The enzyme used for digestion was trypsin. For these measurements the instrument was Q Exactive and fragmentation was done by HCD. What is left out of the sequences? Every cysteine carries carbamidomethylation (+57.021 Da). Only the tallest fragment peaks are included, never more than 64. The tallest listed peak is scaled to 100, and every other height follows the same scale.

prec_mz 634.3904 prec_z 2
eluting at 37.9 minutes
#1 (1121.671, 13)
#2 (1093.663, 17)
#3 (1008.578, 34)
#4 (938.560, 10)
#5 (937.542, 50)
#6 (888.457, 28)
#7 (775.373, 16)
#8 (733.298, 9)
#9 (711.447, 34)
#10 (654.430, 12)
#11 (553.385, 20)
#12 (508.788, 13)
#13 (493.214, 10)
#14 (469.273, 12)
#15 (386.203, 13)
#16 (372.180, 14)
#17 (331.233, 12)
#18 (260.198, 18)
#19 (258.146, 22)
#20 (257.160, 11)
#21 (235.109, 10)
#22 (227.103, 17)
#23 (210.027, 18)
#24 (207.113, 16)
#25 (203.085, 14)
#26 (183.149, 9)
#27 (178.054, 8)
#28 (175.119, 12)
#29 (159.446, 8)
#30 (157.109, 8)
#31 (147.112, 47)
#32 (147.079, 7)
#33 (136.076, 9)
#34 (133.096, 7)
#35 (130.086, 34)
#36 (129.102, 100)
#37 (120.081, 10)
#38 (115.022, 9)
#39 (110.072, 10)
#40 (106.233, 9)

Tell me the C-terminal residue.
It is lysine (K).

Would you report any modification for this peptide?
Nope.

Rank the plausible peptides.
RIVALTGPEALK (prob. 99%)

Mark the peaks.
y_1-H2O = 129.102; b_9 = 937.542; y_1 = 147.112; b_7 = 711.447; b_10 = 1008.578; y_1-NH3 = 130.086; b_5 = 553.385; y_2 = 260.198; int PE = 227.103; y_11-H2O = 1093.663; b_11 = 1121.671; b_6 = 654.430; b_9²⁺ = 469.273; y_3 = 331.233